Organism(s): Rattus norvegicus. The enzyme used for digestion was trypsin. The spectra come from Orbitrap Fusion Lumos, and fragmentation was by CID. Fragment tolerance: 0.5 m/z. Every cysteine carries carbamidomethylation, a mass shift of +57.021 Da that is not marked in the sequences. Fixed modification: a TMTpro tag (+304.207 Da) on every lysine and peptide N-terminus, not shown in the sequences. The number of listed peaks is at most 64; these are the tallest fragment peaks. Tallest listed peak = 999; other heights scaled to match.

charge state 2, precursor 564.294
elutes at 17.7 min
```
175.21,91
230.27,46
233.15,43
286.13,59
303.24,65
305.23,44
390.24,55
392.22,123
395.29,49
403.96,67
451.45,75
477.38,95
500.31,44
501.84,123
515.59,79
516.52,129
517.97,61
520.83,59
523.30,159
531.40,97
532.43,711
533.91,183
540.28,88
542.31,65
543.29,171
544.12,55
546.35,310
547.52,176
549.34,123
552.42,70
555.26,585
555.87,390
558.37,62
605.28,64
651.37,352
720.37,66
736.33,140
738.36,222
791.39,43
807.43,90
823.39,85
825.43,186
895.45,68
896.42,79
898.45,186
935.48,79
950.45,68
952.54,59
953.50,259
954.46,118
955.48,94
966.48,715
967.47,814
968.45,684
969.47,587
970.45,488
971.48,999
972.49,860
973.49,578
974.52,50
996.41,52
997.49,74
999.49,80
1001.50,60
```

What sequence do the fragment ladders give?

With a charge of 2+, the precursor at m/z 564.294 amounts to 1126.573 Da as a neutral molecule.

The y series is read from the C-terminus and starts from water plus a proton (19.018):
y1 175.21: +156.19 = R
y2 303.24: +128.03 = Q
y3 390.24: +87.00 = S
y4 477.38: +87.14 = S
y5 605.28: +127.90 = Q
y6 736.33: +131.05 = M
MH+ - last y ion: 391.25 = S with the terminal +304.21

Beginning at a proton (1.007), read the b ions from the N-terminus:
b1 392.22: +391.21 = S with the terminal +304.21
b2 523.30: +131.08 = M
b3 651.37: +128.07 = Q
b4 738.36: +86.99 = S
b5 825.43: +87.07 = S
b6 953.50: +128.07 = Q
Difference between MH+ less water and the last b ion: 156.07 = R

Match: SMQSSQR, calculated mass 1126.573 Da.

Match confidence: 99%
Peak identities:
parent-H2O++: 555.26
b3: 651.37
b6: 953.50
b4: 738.36
b5: 825.43
b2: 523.30
y6: 736.33
b1: 392.22
b6 M+1: 954.46
y4: 477.38
y1: 175.21
b5-H2O: 807.43
b6-H2O: 935.48
b4-H2O: 720.37
y2: 303.24
y5: 605.28
y2-NH3: 286.13
y3: 390.24